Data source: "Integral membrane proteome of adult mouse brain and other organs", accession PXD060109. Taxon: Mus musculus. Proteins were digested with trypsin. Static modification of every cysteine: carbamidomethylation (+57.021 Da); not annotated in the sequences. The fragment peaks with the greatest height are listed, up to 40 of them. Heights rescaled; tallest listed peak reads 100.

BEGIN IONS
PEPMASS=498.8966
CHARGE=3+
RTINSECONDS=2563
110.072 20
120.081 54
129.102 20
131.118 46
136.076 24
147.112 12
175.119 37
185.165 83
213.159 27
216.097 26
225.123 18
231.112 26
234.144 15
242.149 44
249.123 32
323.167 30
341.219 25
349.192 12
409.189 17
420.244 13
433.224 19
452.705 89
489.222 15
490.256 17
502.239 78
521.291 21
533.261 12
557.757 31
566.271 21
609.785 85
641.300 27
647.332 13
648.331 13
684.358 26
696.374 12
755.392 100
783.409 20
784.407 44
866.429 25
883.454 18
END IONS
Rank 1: EFSQVSGDRPGCR
Chance of being right: 99%
Competing matches: none
Modifications: only the fixed ones
Chemical formula: C60H95N21O22S
Monoisotopic mass: 1493.6681 Da
Error: -0.1 ppm
Matched intensity: 39%
Backbone bonds with an ion: 8 of 12
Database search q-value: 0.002
Protein's organism: Mus musculus
Precursor neutral mass: 1493.668 Da
Termini: one end was not made by the enzyme
Peaks accounted for:
y1	175.119
y4	489.222
y5++	323.167
y7++	409.189
y8++	452.705
y9++	502.239
y10++	566.271
y11++	609.785
y10-NH3++	557.757
a2	249.123
immonium F	120.081